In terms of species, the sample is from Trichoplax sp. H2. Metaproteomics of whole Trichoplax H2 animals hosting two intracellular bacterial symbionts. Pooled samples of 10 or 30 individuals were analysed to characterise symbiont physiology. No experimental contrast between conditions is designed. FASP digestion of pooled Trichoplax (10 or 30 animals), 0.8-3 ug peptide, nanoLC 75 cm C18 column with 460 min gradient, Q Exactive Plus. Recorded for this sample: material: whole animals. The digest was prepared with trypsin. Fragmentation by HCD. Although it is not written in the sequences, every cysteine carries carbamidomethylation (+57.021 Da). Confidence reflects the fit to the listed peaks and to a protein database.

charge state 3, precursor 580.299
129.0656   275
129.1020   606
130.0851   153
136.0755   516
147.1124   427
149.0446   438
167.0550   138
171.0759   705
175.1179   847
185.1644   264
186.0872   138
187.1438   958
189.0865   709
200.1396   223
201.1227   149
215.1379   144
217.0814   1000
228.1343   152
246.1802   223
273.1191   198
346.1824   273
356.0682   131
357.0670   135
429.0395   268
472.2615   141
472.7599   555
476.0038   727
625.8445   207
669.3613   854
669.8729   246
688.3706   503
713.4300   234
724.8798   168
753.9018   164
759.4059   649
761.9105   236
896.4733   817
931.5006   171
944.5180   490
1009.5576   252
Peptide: TDGQSLQLHATQIGNR
Est. probability: 0.99
Molecular formula: C71H119N25O26; Monoisotopic mass: 1737.8758 Da; Explained intensity: 45%; Bond coverage: 9 of 15; Neutral mass: 1737.875 Da
Ion assignments: y(1) (175.1179); int GQ (186.0872); a(2) (189.0865); int SL (201.1227); b(2) (217.0814); int GQS (273.1191); y(3) (346.1824); y(11)++ (625.8445); y(12)++ (669.3613); y(6) (688.3706); y(13)-NH3++ (724.8798); y(7) (759.4059); y(14)++ (761.9105); y(8) (896.4733); y(9) (1009.5576)